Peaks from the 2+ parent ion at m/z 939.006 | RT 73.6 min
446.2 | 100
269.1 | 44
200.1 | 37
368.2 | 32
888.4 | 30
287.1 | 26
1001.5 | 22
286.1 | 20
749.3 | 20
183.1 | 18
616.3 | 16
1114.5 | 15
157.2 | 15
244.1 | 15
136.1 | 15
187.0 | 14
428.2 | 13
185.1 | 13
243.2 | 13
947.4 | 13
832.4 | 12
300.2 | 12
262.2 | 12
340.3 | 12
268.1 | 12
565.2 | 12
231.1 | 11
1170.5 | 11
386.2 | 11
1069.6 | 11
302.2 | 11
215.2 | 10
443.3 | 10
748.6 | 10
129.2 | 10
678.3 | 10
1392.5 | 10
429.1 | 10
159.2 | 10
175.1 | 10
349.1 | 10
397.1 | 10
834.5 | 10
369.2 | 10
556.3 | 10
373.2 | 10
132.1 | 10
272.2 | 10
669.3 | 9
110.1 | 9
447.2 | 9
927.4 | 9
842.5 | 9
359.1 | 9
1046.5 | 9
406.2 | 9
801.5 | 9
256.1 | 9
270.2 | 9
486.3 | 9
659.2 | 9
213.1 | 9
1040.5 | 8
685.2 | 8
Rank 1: AQSVVDYLISK[Carbamidomethyl]GIPSDK (prob. 0.75)
Labelled peaks: {"y4": 446.2, "b3-H2O": 269.1, "b2": 200.1, "b4-H2O": 368.2, "y8": 888.4, "b3": 287.1, "y9": 1001.5, "b2-NH3": 183.1, "y6": 616.3, "y10": 1114.5, "y2-H2O": 244.1, "imm Y": 136.1, "y4-H2O": 428.2, "y2": 262.2, "b4": 386.2, "y1-H2O": 129.2, "y3": 349.1, "y4 13C": 447.2, "y7": 801.5}

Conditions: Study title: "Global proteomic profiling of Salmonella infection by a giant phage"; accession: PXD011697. Sample: Salmonella phage SPN3US. The sample: material: cells; medium: M9CA medium with glucose. Protease used: trypsin. Source instrument: Orbitrap Fusion Lumos. The fragment scans are low resolution (about ±0.5 m/z).